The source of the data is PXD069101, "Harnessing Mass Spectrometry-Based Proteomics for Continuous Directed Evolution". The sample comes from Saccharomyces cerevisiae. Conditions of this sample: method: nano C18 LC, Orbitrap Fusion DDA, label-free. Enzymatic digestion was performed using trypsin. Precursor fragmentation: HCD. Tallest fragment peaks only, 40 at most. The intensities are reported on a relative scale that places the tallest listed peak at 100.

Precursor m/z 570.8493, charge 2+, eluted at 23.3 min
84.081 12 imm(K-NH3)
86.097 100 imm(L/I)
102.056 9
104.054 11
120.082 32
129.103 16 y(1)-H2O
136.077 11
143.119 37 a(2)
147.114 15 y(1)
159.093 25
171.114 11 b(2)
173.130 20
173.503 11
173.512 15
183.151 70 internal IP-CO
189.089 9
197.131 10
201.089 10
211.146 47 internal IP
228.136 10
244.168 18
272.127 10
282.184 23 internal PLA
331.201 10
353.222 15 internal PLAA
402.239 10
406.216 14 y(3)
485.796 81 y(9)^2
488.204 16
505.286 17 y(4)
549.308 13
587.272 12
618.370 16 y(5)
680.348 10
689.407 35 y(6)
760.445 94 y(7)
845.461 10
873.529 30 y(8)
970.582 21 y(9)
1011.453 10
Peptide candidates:
1) GIPLAAIVC[Carbamidomethyl]VK 0.99
Modified residues: carbamidomethylation on C9
Monoisotopic mass: 1139.6737 Da
Matched intensity: 69%
Bonds covered: 8 of 10
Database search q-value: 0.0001
Neutral mass: 1139.684 Da
Likely co-fragmented peptide: DTAEAVISDEMFASPK [z=3] - 244.168: y(2), 331.201: y(3), 402.239: y(4), 488.204: b(5), 549.308: y(5), 587.272: b(6), 680.348: y(6), 1011.453: y(9)